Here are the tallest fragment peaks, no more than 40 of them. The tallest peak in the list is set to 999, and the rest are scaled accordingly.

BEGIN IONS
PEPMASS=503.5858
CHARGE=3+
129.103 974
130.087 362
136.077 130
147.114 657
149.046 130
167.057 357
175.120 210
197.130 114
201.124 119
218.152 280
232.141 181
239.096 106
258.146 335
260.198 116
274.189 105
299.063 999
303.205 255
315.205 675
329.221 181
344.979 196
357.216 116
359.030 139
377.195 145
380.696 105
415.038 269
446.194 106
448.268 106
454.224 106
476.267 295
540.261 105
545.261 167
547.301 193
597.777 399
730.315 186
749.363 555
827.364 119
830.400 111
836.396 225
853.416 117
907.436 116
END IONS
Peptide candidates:
1. RGYVASN[Deamidated]SKDDPAK: high, 98%
Molecular formula: C63H101N19O24; Monoisotopic mass: 1507.7267 Da; Intensity explained: 58%; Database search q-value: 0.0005
Ions assigned: 129.103 y1-H2O+ | 130.087 y1-NH3+ | 136.077 Y immonium | 147.114 y1+ | 201.124 y2-NH3+ | 218.152 y2+ | 258.146 internal VAS | 315.205 y3+ | 377.195 b3+ | 380.696 y7++ | 446.194 internal N[Deamidated]SKD | 448.268 a4+ | 476.267 b4+ | 540.261 b10++ | 545.261 y5+ | 547.301 b5+ | 597.777 b11++ | 749.363 b7+ | 836.396 b8+

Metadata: Source species: Arabidopsis thaliana. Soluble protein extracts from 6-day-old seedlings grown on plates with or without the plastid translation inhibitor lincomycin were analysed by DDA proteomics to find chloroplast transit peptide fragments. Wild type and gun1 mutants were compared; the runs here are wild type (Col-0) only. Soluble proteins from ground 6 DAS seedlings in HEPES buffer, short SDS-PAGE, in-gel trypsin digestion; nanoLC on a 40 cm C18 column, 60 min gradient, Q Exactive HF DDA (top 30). The sample: strain: Col-0; genotype: wild type; material: seedlings (cotyledons); treatment: lincomycin; time: 6 days after sowing; extract: soluble protein fraction. Proteins were proteolysed with trypsin.